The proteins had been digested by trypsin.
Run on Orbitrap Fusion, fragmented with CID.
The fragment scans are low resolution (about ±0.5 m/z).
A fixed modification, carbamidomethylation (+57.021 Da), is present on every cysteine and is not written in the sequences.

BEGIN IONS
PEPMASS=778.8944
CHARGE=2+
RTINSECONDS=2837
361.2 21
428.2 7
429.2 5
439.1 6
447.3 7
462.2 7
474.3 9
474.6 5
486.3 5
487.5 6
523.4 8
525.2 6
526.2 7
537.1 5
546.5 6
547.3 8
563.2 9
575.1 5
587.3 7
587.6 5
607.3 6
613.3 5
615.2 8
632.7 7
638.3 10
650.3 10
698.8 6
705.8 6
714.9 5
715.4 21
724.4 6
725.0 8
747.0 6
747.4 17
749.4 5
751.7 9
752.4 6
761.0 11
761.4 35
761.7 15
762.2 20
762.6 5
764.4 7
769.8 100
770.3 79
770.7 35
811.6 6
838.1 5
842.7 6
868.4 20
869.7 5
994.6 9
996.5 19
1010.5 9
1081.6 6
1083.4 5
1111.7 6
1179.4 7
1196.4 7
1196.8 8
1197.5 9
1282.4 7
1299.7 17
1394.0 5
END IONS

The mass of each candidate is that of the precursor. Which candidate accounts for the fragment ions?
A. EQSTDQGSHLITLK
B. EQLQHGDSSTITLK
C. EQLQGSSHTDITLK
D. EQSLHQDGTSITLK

A fits best.

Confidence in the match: 98%
Marked peaks: [(361.2, "y3"), (428.2, "b4-H2O"), (474.3, "y4"), (587.3, "y5"), (650.3, "y12 2+"), (724.4, "y6"), (769.8, "parent-H2O 2+"), (811.6, "y7"), (868.4, "y8"), (996.5, "y9"), (1083.4, "b10"), (1111.7, "y10"), (1179.4, "b11-NH3"), (1196.4, "b11"), (1299.7, "y12")]